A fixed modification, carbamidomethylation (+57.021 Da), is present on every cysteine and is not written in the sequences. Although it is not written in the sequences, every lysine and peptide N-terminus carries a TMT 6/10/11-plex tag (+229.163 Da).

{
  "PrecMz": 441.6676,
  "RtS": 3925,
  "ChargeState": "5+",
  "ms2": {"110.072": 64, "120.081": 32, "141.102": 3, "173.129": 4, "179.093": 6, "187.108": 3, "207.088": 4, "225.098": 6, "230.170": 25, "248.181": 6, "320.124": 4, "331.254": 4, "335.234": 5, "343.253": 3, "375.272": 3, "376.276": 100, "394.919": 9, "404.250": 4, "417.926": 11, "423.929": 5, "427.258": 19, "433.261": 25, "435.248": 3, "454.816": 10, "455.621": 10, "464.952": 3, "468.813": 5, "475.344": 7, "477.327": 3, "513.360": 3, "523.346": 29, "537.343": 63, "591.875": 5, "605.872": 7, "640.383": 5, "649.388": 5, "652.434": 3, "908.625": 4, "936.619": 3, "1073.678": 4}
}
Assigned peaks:
Imm-H	110.07
Imm-F	120.08
int(HS-H2O)	207.09
int(HS)	225.10
cleaved tag	230.17
int(FGD)	320.12
b4++	335.23
b1	343.25
y1	376.28
b9+++	404.25
b10+++	433.26
b7++	468.81
y2	475.34
b3	513.36
b8++	537.34
b9++	605.87
b10-H2O++	640.38
b10++	649.39
b4-NH3	652.43
a7	908.63
b7	936.62
b8	1073.68
Best match: LGLRPGIHHSLFGDVK, almost certain, 99%
Mods: only the fixed ones
Precursor error: +0.9 ppm
Bond coverage: 9 of 15
Protein's organism: Homo sapiens
Order taken from the database: G2-L3, P5-I7, L11-D14

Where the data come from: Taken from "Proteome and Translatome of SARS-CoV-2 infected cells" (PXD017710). Sample origin: Homo sapiens. Recorded for this sample: run type: fraction series; material: cells; fraction: 8. Protease: trypsin. Instrument and fragmentation method: Q Exactive HF, HCD.